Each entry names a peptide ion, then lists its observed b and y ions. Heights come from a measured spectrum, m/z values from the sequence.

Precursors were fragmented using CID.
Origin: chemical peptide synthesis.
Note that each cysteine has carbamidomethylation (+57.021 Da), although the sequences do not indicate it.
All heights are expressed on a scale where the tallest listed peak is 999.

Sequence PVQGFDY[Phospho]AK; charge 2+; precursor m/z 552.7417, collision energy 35
<pre>
    (197.128, 290) [b2]
    (218.150, 50) [y2]
    (288.607, 70) [y4 2+]
    (325.187, 400) [b3]
    (362.141, 20) [y5 2+]
    (382.208, 160) [b4]
    (390.652, 10) [y6 2+]
    (454.681, 190) [y7 2+]
    (461.180, 300) [y3]
    (504.215, 280) [y8 2+]
    (529.277, 100) [b5]
    (576.207, 210) [y4]
    (644.304, 200) [b6]
    (723.275, 190) [y5]
    (780.296, 999) [y6]
    (887.333, 30) [b7]
    (908.355, 50) [y7]
    (958.371, 100) [b8]
    (1007.423, 110) [y8]
</pre>

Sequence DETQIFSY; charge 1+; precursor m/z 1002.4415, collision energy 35
<pre>
    (346.124, 50) [b3]
    (474.183, 180) [b4]
    (529.266, 70) [y4]
    (587.267, 969) [b5]
    (657.324, 70) [y5]
    (734.336, 999) [b6]
    (758.372, 110) [y6]
    (821.368, 989) [b7]
</pre>

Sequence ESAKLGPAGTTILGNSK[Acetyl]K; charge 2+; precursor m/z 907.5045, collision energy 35
<pre>
    (288.119, 10) [b3]
    (317.218, 30) [y2]
    (404.250, 60) [y3]
    (416.214, 60) [b4]
    (456.743, 10) [b10 2+]
    (502.293, 20) [y9 2+]
    (507.267, 20) [b11 2+]
    (518.293, 30) [y4]
    (529.298, 140) [b5]
    (566.322, 10) [y11 2+]
    (575.315, 190) [y5]
    (586.320, 100) [b6]
    (614.848, 20) [y12 2+]
    (620.351, 20) [b13 2+]
    (643.359, 20) [y13 2+]
    (683.372, 10) [b7]
    (688.399, 250) [y6]
    (699.901, 40) [y14 2+]
    (749.399, 10) [b16 2+]
    (754.409, 60) [b8]
    (763.949, 180) [y15 2+]
    (799.467, 150) [y16 2+]
    (801.483, 90) [y7]
    (811.431, 30) [b9]
    (834.452, 50) [b17 2+]
    (842.983, 230) [y17 2+]
    (1003.578, 70) [y9]
    (1013.526, 20) [b11]
    (1060.600, 200) [y10]
    (1126.610, 70) [b12]
    (1131.637, 30) [y11]
    (1228.690, 539) [y12]
    (1239.694, 110) [b13]
    (1285.711, 999) [y13]
    (1296.716, 20) [b14]
    (1398.795, 450) [y14]
    (1410.759, 50) [b15]
    (1497.791, 20) [b16]
    (1526.890, 10) [y15]
    (1667.896, 30) [b17]
</pre>

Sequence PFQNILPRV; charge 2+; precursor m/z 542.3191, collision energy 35
<pre>
    (242.666, 10) [y4 2+]
    (245.128, 190) [b2]
    (274.187, 40) [y2]
    (356.229, 20) [y6 2+]
    (371.240, 979) [y3]
    (373.187, 300) [b3]
    (420.259, 90) [y7 2+]
    (483.780, 210) [b8 2+]
    (484.324, 999) [y4]
    (487.230, 140) [b4]
    (493.793, 80) [y8 2+]
    (597.408, 200) [y5]
    (600.314, 370) [b5]
    (711.451, 519) [y6]
    (713.398, 370) [b6]
    (810.451, 20) [b7]
    (839.510, 529) [y7]
    (986.578, 60) [y8]
</pre>

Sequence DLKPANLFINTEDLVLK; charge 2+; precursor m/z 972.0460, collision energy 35
<pre>
    (357.213, 20) [b3]
    (359.265, 20) [y3]
    (454.266, 10) [b4]
    (472.349, 110) [y4]
    (525.303, 30) [b5]
    (587.376, 60) [y5]
    (639.346, 50) [b6]
    (716.419, 20) [y6]
    (736.375, 50) [b13 2+]
    (752.430, 90) [b7]
    (792.917, 10) [b14 2+]
    (793.943, 330) [y14 2+]
    (817.467, 60) [y7]
    (842.451, 30) [b15 2+]
    (857.991, 440) [y15 2+]
    (898.993, 30) [b16 2+]
    (899.499, 70) [b8]
    (914.533, 999) [y16 2+]
    (931.509, 260) [y8]
    (1012.583, 60) [b9]
    (1044.594, 190) [y9]
    (1126.625, 40) [b10]
    (1191.662, 400) [y10]
    (1227.673, 10) [b11]
    (1304.746, 130) [y11]
    (1356.716, 40) [b12]
    (1418.789, 70) [y12]
    (1471.743, 120) [b13]
    (1489.826, 40) [y13]
    (1584.827, 30) [b14]
    (1586.879, 999) [y14]
    (1683.895, 60) [b15]
    (1796.979, 30) [b16]
</pre>

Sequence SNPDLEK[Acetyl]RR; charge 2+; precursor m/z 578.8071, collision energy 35
<pre>
    (175.119, 50) [y1]
    (202.082, 40) [b2]
    (315.688, 20) [y4 2+]
    (372.230, 999) [y5 2+]
    (414.162, 20) [b4]
    (429.743, 10) [y6 2+]
    (478.270, 300) [y7 2+]
    (501.326, 170) [y3]
    (527.246, 30) [b5]
    (535.291, 40) [y8 2+]
    (630.368, 20) [y4]
    (656.289, 30) [b6]
    (743.452, 30) [y5]
    (858.479, 20) [y6]
    (955.532, 20) [y7]
    (982.495, 130) [b8]
</pre>